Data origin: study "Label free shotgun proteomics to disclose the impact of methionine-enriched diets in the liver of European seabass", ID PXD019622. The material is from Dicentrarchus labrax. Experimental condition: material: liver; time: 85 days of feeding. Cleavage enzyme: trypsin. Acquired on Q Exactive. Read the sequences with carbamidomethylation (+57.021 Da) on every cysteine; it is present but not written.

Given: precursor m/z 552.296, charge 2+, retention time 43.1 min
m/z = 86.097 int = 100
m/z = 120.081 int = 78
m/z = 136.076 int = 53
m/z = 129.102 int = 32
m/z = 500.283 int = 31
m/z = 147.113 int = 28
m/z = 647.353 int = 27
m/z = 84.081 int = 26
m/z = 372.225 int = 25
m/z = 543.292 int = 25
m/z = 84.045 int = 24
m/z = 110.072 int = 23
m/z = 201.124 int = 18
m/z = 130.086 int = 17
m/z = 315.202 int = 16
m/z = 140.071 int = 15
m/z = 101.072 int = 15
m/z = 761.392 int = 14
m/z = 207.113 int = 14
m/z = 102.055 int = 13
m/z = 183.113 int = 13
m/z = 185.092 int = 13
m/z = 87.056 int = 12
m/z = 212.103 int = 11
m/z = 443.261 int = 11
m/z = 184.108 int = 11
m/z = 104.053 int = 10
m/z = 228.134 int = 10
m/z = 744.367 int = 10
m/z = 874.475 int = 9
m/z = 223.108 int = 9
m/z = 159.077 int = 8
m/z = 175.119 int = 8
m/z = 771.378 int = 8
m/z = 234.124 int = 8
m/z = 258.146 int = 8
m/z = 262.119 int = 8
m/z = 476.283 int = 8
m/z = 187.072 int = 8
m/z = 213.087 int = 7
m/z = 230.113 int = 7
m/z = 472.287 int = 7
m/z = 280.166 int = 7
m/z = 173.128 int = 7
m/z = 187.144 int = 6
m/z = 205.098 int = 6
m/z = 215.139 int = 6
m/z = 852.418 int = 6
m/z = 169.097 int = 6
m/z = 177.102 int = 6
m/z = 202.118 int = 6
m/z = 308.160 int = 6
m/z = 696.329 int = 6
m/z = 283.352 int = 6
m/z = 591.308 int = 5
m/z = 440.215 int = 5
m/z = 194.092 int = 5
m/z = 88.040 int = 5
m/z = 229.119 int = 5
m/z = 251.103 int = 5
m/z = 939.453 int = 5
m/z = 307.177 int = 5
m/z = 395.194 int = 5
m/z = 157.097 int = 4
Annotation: y1 147.113; y3 315.202; y4 372.225; y5 443.261; y6 500.283; y7 647.353; y8 761.392; y9 874.475; b2 230.113; y1-H2O 129.102; y1-NH3 130.086; y2-NH3 201.124; y8-NH3 744.367; b2-H2O 212.103; b2-NH3 213.087; b4-NH3 440.215; b8-H2O 771.378; a1 101.072; a2 202.118; prec-H2O^2 543.292; int. PA 169.097; int. FG-CO 177.102; int. TI-CO 187.144; int. FG 205.098; int. TI 215.139; int. IN 228.134; int. NF-CO 234.124; int. NF 262.119; immonium Q-NH3 84.045; immonium K-NH3 84.081; immonium L/I 86.097; immonium N 87.056; immonium F 120.081
Interpretation: QTINFGAGPAK - 99%
Modifications: none
Calculated mass: 1102.5771 Da
Intensity explained: 67%
Backbone bonds with an ion: 8 of 10
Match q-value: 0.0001
Protein match: Phosphoserine aminotransferase (psat1, A0A8C4NIY0)
Position in protein: 5-15
Organism: Dicentrarchus labrax